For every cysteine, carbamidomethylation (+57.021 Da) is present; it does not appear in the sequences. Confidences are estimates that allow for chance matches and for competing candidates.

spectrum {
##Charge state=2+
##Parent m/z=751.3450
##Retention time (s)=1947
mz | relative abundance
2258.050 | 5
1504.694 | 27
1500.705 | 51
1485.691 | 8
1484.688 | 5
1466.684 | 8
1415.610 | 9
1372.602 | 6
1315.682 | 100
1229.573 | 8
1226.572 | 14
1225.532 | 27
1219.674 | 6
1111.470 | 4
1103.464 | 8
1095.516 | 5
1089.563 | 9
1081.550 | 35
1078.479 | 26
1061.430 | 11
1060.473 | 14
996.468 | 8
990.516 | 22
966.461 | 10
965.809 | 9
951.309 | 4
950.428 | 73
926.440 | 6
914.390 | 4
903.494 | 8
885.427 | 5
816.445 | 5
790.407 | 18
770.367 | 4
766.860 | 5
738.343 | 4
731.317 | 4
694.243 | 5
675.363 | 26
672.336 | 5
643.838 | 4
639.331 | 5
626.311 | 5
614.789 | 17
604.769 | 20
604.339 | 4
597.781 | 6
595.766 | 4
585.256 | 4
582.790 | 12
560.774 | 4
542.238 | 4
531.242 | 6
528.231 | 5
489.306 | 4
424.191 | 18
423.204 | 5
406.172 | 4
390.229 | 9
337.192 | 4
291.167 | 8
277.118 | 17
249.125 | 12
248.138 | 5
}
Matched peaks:
y3: 291.167
y4: 390.229
y5: 489.306
y6: 604.339
y7: 675.363
y8: 790.407
y9: 950.428
y10: 1078.479
y11: 1225.532
y12: 1372.602
b2: 277.118
b3: 424.191
y10-H2O: 1060.473
y10-NH3++: 531.242
y11-NH3++: 604.769
b3-H2O: 406.172
a2: 249.125
FFQ internal: 423.204
Interpretation: EFFQCDADVVGSK - probable, 90%
PTMs: only the fixed ones
Monoisotopic mass: 1500.6555 Da
Mass error: +13.3 ppm
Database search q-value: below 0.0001
Protein match: Histidine--tRNA ligase (hisS, A5F9R5)
Residues: 161-173
Species: Flavobacterium johnsoniae
Measured neutral mass: 1500.675 Da

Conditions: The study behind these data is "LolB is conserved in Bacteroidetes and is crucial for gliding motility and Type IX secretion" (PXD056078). The sample was taken from Flavobacterium johnsoniae. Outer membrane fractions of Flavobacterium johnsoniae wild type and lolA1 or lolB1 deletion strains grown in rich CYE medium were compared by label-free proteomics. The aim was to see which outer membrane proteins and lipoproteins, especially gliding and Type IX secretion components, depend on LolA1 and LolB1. Peptides were generated by digestion with trypsin. Instrument of acquisition: timsTOF Pro.